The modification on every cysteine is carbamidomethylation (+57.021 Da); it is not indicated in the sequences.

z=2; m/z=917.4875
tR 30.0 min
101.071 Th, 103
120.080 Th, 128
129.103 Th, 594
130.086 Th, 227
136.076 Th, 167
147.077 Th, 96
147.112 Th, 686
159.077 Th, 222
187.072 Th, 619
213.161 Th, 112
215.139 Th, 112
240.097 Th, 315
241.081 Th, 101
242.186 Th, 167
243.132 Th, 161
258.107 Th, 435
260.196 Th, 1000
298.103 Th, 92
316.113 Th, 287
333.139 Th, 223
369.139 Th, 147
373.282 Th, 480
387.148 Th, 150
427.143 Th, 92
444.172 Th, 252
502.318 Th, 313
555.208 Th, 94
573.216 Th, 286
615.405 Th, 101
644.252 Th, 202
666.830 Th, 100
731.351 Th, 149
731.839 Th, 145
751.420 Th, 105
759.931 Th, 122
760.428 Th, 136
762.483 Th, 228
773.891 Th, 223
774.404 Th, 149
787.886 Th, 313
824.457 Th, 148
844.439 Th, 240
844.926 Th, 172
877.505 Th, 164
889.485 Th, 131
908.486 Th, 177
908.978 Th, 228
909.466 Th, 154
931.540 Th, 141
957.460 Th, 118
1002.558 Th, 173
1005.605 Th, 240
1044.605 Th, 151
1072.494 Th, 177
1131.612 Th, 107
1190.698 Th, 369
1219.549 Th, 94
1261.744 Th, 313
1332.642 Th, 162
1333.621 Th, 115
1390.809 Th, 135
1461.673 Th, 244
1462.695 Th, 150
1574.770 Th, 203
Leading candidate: GEEQEAGKKDFIEILK [very strong]
Modifications: none
Formula: C81H132N20O28
Monoisotopic mass: 1832.9520 Da
Backbone bonds with an ion: 13 of 15
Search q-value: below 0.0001
Measured neutral mass: 1832.960 Da
Ions assigned: 147.112 = y1+, 260.196 = y2+, 373.282 = y3+, 502.318 = y4+, 615.405 = y5+, 762.483 = y6+, 877.505 = y7+, 1005.605 = y8+, 1190.698 = y10+, 1261.744 = y11+, 1390.809 = y12+, 759.931 = y13++, 824.457 = y14++, 187.072 = b2+, 316.113 = b3+, 444.172 = b4+, 573.216 = b5+, 644.252 = b6+, 957.460 = b9+, 1072.494 = b10+, 1219.549 = b11+, 1332.642 = b12+, 666.830 = b12++, 1461.673 = b13+, 731.351 = b13++, 1574.770 = b14+, 787.886 = b14++, 844.439 = b15++, 129.103 = y1-H2O+, 130.086 = y1-NH3+, 242.186 = y2-H2O+, 751.420 = y13-NH3++, 298.103 = b3-H2O+, 427.143 = b4-NH3+, 555.208 = b5-H2O+, 159.077 = a2+, 908.486 = parent-H2O++, 908.978 = parent-NH3++, 215.139 = internal IE-CO, 240.097 = internal EQ-H2O, 243.132 = internal IE, 258.107 = internal EQ, 369.139 = internal EEQ-H2O, 387.148 = internal EEQ, 101.071 = immonium Q, 120.080 = immonium F, 760.428 = y13++ isotope

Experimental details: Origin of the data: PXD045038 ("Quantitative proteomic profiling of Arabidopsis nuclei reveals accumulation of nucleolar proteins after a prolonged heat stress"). Species sampled: Arabidopsis thaliana. Digestion of the proteins employed trypsin. The instrument in this experiment was Q Exactive Plus.